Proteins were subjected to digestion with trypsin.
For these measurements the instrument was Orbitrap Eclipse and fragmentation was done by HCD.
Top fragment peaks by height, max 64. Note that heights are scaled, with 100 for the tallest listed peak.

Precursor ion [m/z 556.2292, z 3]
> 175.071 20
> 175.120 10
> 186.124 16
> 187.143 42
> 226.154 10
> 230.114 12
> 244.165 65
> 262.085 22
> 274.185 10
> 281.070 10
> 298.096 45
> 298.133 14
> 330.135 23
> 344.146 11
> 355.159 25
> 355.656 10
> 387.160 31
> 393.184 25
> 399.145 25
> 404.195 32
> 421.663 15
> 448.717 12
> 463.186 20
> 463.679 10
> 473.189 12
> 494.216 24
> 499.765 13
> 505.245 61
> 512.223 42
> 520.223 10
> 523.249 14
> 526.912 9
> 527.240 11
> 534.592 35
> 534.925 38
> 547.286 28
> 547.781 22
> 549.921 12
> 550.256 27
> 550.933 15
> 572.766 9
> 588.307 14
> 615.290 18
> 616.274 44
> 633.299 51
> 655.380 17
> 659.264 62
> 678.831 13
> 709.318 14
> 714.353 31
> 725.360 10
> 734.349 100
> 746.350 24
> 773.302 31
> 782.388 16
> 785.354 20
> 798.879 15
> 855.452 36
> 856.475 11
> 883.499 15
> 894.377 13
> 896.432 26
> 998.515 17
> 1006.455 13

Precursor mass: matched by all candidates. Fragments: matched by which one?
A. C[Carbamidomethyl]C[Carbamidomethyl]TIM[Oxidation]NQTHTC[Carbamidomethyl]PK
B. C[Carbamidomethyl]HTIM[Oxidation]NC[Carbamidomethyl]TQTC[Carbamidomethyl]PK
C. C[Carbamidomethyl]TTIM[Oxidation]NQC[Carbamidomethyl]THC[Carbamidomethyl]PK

B, C[Carbamidomethyl]HTIM[Oxidation]NC[Carbamidomethyl]TQTC[Carbamidomethyl]PK. Ion matches (b and y): 3 for A, 13 for B and 3 for C.

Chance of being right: 99%
Fragment assignments: 244.165: y2, 404.195: y3, 505.245: y4, 633.299: y5, 734.349: y6, 894.377: y7, 298.096: b2, 399.145: b3, 512.223: b4, 659.264: b5, 330.135: b5++, 773.302: b6, 387.160: b6++, 226.154: y2-H2O, 615.290: y5-H2O, 616.274: y5-NH3, 494.216: b4-H2O, 230.114: int TQ, 262.085: int M[Oxidation]N